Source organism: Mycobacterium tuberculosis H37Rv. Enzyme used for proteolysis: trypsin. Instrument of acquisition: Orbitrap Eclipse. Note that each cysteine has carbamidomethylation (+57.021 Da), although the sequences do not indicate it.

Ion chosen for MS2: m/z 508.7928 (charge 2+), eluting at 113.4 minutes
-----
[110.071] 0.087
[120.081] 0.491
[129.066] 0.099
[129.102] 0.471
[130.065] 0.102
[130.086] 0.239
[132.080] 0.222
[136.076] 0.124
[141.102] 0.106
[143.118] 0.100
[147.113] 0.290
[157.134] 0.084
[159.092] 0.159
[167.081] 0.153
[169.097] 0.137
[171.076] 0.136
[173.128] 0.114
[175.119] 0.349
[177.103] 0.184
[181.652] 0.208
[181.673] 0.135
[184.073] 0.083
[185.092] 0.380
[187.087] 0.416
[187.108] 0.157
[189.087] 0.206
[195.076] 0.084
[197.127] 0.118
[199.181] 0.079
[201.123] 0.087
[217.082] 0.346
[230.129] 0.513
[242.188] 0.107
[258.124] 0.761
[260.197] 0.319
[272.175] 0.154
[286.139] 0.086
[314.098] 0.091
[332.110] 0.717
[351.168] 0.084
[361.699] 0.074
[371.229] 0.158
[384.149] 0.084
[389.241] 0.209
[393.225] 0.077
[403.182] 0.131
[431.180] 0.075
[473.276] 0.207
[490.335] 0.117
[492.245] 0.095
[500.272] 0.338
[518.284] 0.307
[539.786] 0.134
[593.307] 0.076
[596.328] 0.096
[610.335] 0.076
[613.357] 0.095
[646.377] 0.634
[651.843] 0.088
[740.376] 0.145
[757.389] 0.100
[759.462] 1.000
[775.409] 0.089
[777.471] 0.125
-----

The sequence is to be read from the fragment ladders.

Converting the precursor at m/z 508.7928 (2+) to neutral mass gives 1015.571 Da.

With water plus a proton (19.018) as the starting point, the y ladder from the C-terminus reads:
y1 147.113: +128.095 = K
y2 260.197: +113.084 = L/I
y3 389.241: +129.044 = E
y4 518.284: +129.043 = E
y5 646.377: +128.093 = K
y6 759.462: +113.085 = L/I
Between the last y ion and the whole peptide (MH+): 257.12 = a mass that would fit A + W, or E + Q

b series, reading in from the N-terminus, initial value a proton (1.007):
b2 258.124: +257.117 = a mass that would fit A + W, or E + Q
b(n) 757.389: +499.265 = an unresolved gap
From the last b ion to the whole peptide (MH+ - H2O): 241.18 = a mass that would fit K + L/I

What the steps support is (257.117 Da)LKEELK; they leave the rest open. L = Leu or Ile.

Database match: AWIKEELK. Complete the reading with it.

257.117 = AW (calculated 257.116)
Peptide mass: 1015.570 Da (calculated).

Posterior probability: 0.99
Ion assignments: 129.10 y1-H2O; 130.09 y1-NH3; 147.11 y1; 159.09 imm W; 230.13 a2; 242.19 y2-H2O; 258.12 b2; 260.20 y2; 371.23 y3-H2O; 389.24 y3; 473.28 y7²⁺; 500.27 y4-H2O; 518.28 y4; 610.34 b5-H2O; 646.38 y5; 757.39 b6; 759.46 y6